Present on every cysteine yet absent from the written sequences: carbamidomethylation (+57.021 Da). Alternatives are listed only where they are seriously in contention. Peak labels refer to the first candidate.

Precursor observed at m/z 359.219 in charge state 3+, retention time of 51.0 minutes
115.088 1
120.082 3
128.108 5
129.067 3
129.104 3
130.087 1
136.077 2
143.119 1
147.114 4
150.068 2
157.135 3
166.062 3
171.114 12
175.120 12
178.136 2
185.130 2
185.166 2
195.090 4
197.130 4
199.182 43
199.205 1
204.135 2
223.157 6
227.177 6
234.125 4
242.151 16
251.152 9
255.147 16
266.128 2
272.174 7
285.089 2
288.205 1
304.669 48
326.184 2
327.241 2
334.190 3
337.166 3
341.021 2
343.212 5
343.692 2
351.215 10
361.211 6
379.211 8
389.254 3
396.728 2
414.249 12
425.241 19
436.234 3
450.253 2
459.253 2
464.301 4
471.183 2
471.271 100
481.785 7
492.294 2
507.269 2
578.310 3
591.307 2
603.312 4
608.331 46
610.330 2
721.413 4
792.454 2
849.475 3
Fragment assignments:
| m/z | ion |
|---|---|
| 175.120 | y1+ +R |
| 272.174 | y2+ +P |
| 343.212 | y3+ +A |
| 414.249 | y4+ +A |
| 471.271 | y5+ +G |
| 608.331 | y6+ +H |
| 304.669 | y6++ |
| 721.413 | y7+ +L |
| 361.211 | y7++ |
| 792.454 | y8+ +A |
| 396.728 | y8++ |
| 849.475 | y9+ +G |
| 425.241 | y9++ |
| 481.785 | y10++ +L |
| 227.177 | b2+ +LL |
| 255.147 | y2-NH3+ |
| 326.184 | y3-NH3+ |
| 591.307 | y6-NH3+ |
| 199.182 | a2+ |
| 129.067 | internal GA |
| 143.119 | internal LG-CO |
| 157.135 | internal AL-CO |
| 171.114 | internal LG |
| 185.130 | internal AL |
| 195.090 | internal HG |
| 223.157 | internal LH-CO |
| 242.151 | internal LGA |
| 251.152 | internal LH |
| 266.128 | internal HGA |
| 337.166 | internal HGAA |
| 379.211 | internal GALH |
Possible sequences:
1) LLGALHGAAPR, 99%
Modifications: none; Chemical formula: C48H82N16O12; Monoisotopic mass: 1074.6298 Da; Bond coverage: 10 of 10; Observed mass: 1074.635 Da

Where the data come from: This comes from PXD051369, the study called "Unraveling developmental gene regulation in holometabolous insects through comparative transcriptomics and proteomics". Sampled organism(s): Bombyx mori. Sample conditions: material: whole animal; time: egg, freshly laid (white); stage: egg. Proteins were cut into peptides with trypsin. The instrument was Orbitrap Exploris 480, and the fragmentation method was HCD.